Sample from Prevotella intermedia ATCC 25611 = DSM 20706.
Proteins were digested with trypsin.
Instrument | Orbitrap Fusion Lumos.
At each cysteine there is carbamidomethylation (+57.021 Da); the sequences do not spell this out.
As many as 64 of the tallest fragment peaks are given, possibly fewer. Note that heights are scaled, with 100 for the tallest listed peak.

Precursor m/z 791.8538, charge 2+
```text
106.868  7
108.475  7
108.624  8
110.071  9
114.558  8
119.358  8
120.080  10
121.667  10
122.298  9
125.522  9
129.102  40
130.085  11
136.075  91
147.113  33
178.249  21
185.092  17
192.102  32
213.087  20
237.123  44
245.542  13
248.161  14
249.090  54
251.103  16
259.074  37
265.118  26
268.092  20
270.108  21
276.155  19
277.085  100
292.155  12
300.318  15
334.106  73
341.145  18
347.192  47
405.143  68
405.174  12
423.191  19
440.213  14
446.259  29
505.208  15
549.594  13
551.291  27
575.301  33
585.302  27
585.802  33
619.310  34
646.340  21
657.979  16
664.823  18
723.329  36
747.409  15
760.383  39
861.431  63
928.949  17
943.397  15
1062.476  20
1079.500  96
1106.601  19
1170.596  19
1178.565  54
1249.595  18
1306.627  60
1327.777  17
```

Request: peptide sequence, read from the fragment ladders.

The uncharged mass of the precursor at m/z 791.8538 (2+) is 1581.693 Da.

y ions in order from the C-terminus, measured from water plus a proton (19.018):
y1 147.113: +128.095 = K
y2 276.155: +129.042 = E
y3 347.192: +71.037 = A
y4 446.259: +99.067 = V
y5 575.301: +129.042 = E
y6 646.340: +71.039 = A
y7 760.383: +114.043 = N
y8 861.431: +101.048 = T
y ion 1079.500: +218.069 = a gap, perhaps A + M(+15.99), or M + S
y ion 1178.565: +99.065 = V
y ion 1249.595: +71.030 = A
y ion 1306.627: +57.032 = G
From the last y ion to the whole peptide (MH+): 276.07 = a gap, perhaps E + M(+15.99)

Here is the b series, read from the N-terminus and starting from a proton (1.007):
b2 277.085: +276.078 = a gap, perhaps E + M(+15.99)
b3 334.106: +57.021 = G
b4 405.143: +71.037 = A

From these steps alone: <276.078>GAV<218.069>TNAEVAEK.

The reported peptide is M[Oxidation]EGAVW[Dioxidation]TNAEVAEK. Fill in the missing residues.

The gap of 276.078 is M[Oxidation]E, calculated 276.078.
The gap of 218.069 is W[Dioxidation], calculated 218.069.
The whole peptide comes to 1581.698 Da, against 1581.693 measured.

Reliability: 0.90
Assigned peaks: b2 (277.09); y9 (1079.50); b3 (334.11); b4 (405.14); y8 (861.43); y12 (1306.63); y10 (1178.57); a2 (249.09); y3 (347.19); y1-H2O (129.10); y7 (760.38); b2-H2O (259.07); y5 (575.30); y1 (147.11); y4 (446.26); b3-CH4SO (270.11); y6 (646.34); y9-NH3 (1062.48); b2-CH4SO (213.09); y2 (276.16); y11 (1249.60); b4-CH4SO (341.15); b5-CH4SO (440.21); y1-NH3 (130.09)